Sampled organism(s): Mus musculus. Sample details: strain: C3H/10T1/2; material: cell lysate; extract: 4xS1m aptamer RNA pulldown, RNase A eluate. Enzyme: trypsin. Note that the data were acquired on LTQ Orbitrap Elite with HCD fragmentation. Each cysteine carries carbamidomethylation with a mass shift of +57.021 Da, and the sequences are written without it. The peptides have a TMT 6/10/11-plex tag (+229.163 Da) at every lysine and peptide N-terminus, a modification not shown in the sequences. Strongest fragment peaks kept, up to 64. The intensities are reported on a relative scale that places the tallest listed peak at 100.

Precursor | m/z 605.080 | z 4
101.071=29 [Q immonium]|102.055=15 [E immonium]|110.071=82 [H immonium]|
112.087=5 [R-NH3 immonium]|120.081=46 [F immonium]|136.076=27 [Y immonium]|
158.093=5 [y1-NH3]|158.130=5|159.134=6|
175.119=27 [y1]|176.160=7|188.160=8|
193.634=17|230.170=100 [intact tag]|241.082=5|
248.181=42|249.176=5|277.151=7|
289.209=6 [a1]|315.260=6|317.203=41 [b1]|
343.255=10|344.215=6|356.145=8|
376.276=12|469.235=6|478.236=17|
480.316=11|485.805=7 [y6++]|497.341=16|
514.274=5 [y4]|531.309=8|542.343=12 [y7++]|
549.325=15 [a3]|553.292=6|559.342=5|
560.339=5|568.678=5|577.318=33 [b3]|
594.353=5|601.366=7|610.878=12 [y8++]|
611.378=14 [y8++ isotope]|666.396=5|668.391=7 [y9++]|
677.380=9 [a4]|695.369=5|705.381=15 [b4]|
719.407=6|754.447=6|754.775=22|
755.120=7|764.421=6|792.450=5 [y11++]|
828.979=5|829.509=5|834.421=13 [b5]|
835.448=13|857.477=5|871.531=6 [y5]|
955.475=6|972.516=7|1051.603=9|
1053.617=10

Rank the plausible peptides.
1) SPYQEFTDHLVKTHTR 0.99

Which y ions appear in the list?
y1, y4, y5, y6, y7, y8, y9 and y11.